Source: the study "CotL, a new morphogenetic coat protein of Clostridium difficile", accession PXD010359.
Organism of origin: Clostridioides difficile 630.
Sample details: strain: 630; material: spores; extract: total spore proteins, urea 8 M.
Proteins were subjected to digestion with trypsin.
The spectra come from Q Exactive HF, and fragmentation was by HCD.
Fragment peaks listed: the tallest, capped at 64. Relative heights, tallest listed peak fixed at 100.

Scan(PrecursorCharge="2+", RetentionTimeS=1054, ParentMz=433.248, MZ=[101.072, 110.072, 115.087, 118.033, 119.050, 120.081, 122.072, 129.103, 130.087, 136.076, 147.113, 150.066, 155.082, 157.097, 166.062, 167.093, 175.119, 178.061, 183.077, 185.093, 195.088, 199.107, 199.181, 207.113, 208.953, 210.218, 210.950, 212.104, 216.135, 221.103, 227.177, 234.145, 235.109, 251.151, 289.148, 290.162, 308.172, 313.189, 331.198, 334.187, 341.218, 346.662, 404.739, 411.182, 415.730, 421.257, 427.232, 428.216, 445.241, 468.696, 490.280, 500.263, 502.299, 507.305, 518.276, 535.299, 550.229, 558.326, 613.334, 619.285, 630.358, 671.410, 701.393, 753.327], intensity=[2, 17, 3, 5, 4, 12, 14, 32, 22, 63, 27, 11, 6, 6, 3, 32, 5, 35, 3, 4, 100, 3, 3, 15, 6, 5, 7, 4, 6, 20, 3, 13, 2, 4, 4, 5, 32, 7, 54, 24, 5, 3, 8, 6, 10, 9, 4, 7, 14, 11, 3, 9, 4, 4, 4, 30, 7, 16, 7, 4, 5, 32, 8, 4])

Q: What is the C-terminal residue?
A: Lysine, symbol K.

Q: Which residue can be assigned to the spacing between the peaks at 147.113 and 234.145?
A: The distance between the peaks is 87.032, which fits the residue mass of serine (S), 87.032.

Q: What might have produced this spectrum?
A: GHLLNPSK, probability 99%

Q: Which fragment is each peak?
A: Imm-H 110.072, y1-H2O 129.103, y1-NH3 130.087, y1 147.113, PS-CO internal 157.097, a2 167.093, PS internal 185.093, b2 195.088, LL-CO internal 199.181, NP internal 212.104, y2-H2O 216.135, LL internal 227.177, y2 234.145, HL internal 251.151, b3-H2O 290.162, b3 308.172, y3-H2O 313.189, y3 331.198, LLN internal 341.218, y7^2+ 404.739, b4 421.257, y4-H2O 427.232, y4-NH3 428.216, y4 445.241, a5 507.305, b5-NH3 518.276, b5 535.299, y5 558.326, y6 671.410

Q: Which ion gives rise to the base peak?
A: m/z 195.088 corresponds to b2, i.e. the first 2 residues (GH), charge 1+.